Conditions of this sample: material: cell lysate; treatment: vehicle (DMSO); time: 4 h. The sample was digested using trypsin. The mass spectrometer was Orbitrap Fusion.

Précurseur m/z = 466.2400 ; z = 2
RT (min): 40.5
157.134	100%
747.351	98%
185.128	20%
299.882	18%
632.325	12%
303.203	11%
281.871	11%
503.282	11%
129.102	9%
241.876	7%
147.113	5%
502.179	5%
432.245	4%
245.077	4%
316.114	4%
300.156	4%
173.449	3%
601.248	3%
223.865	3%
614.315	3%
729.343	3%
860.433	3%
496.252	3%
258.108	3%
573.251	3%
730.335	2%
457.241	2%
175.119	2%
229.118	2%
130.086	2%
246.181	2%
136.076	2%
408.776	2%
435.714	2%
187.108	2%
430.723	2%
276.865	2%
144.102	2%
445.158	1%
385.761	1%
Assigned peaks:
157.134: a2
747.351: y7
185.128: b2
632.325: y6
303.203: y3
503.282: y5
129.102: y1-H2O
147.113: y1
432.245: y4
245.077: int DE
316.114: int DEA
300.156: b3
614.315: y6-H2O
729.343: y7-H2O
860.433: y8
258.108: int AEG
229.118: int ID
130.086: y1-NH3
246.181: y2
430.723: y8++
445.158: int DEAE
Leading candidate: AIDEAEGVK, very high
Modifications: none
Monoisotopic mass: 930.4658 Da
Mass error: -0.4 ppm
Explained intensity: 80%
Backbone bonds with an ion: 8 of 8
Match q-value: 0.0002
Protein's organism: Enterocloster hominis
Measured neutral mass: 930.465 Da